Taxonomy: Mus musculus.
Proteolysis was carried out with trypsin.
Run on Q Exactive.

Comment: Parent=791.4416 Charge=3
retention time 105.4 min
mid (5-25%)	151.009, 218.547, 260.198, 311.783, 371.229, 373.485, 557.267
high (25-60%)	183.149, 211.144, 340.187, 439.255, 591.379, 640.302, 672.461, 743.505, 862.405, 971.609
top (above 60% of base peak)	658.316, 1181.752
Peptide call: [Carbamidomethyl]-VSAQNTFGISEPLEVASIVIIK - 35%
Neutral mass: 2371.303 Da
Labelled peaks:
183.149 internal PL-CO
211.144 internal PL
260.198 y2
340.187 internal EPL
371.229 internal VASI
439.255 internal PLEV
557.267 b5
591.379 y11 2+
640.302 b6-H2O
658.316 b6
672.461 y6
743.505 y7
862.405 b8
971.609 y9
1181.752 y11